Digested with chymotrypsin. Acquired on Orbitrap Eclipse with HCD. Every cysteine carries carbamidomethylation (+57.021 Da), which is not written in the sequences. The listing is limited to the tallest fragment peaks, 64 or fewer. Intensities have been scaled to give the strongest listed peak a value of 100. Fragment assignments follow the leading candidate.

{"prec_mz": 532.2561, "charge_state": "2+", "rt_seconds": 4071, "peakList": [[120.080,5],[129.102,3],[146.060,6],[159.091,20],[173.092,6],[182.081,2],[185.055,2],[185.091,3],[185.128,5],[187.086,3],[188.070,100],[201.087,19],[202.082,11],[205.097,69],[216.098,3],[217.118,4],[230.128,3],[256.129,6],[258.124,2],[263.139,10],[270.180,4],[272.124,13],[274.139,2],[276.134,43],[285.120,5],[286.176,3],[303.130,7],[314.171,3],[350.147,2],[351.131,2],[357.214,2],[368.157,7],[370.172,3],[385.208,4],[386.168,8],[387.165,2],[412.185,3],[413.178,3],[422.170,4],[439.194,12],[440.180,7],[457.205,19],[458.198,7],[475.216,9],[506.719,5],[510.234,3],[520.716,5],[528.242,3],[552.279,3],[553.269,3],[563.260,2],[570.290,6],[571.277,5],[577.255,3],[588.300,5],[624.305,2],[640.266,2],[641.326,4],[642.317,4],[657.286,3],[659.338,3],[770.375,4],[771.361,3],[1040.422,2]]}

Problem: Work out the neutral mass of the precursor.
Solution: Neutral mass: 1062.498 Da; formula: (m/z − 1.00728) × 2.

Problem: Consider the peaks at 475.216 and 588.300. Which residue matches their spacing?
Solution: The separation is 113.084, consistent with leucine or isoleucine (L/I) at residue mass 113.084.

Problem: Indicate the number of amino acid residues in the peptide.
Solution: It contains 10 residues.

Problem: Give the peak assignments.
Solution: [(205.097, "y1 +W"), (276.134, "y2 +A"), (202.082, "b2 +SN"), (303.130, "b3 +T"), (475.216, "b5 +TA"), (588.300, "b6 +I"), (659.338, "b7 +A"), (187.086, "y1-H2O"), (258.124, "y2-H2O"), (387.165, "y3-H2O"), (185.055, "b2-NH3"), (285.120, "b3-H2O"), (386.168, "b4-H2O"), (457.205, "b5-H2O"), (570.290, "b6-H2O"), (571.277, "b6-NH3"), (641.326, "b7-H2O"), (770.375, "b8-H2O"), (173.092, "TA internal"), (185.128, "AI internal"), (201.087, "AE internal"), (216.098, "NT internal"), (256.129, "TTA-H2O internal"), (272.124, "AEA internal"), (274.139, "TTA internal"), (286.176, "TAI internal"), (314.171, "IAE internal"), (357.214, "TAIA internal"), (385.208, "AIAE internal"), (159.091, "immonium W")]

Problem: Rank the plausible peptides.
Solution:
  SNTTAIAEAW [99%]

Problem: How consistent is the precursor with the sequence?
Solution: Expected m/z 532.2564; deviation -0.5 ppm.

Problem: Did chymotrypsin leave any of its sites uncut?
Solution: No missed cleavages.

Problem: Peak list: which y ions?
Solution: y1 and y2.